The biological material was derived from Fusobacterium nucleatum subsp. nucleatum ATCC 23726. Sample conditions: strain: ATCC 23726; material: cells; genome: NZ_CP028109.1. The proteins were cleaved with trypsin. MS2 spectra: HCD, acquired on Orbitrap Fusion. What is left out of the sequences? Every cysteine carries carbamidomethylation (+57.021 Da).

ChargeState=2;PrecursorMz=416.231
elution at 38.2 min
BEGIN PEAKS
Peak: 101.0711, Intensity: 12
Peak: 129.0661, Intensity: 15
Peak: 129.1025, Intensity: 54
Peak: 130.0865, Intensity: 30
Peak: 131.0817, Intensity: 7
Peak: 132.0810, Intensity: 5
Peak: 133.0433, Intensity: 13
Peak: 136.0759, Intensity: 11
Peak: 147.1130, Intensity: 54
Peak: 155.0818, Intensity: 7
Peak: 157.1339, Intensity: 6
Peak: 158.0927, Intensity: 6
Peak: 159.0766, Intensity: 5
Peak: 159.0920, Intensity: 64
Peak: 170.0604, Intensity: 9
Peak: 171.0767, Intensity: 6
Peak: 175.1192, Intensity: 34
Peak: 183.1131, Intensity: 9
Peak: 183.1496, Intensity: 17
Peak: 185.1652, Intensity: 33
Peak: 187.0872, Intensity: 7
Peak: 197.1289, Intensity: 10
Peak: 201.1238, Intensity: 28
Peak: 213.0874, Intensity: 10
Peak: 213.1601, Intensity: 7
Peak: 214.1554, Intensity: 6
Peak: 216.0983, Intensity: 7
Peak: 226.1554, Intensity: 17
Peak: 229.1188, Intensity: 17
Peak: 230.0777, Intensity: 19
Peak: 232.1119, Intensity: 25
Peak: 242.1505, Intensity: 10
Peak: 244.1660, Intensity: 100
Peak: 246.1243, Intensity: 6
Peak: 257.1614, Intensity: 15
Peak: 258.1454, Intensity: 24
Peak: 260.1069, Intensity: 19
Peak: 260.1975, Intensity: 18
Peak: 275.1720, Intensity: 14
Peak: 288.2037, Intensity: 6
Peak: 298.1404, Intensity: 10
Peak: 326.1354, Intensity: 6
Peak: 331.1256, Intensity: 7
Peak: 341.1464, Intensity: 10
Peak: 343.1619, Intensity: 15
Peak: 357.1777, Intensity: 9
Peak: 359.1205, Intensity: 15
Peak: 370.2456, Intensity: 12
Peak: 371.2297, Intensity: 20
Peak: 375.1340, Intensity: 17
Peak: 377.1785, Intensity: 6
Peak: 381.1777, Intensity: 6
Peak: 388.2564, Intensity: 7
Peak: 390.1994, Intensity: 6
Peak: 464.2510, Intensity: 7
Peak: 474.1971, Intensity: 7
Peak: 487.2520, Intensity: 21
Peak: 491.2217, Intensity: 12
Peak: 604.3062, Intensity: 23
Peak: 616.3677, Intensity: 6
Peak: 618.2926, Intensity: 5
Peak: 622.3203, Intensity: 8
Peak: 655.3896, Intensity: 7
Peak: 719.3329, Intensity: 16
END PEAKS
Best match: TNDIQLK (0.90)
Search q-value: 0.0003; Organism: Fusobacterium nucleatum; Neutral mass: 830.447 Da; Residues the ladder does not order: T1-N2
Peaks accounted for:
* 147.11 = y1+
* 129.10 = y1-H2O+
* 130.09 = y1-NH3+
* 371.23 = y3-NH3+
* 260.20 = y2+
* 101.07 = imm. Q
* 370.25 = y3-H2O+
* 216.10 = b2+
* 388.26 = y3+
* 331.13 = b3+
* 616.37 = y5+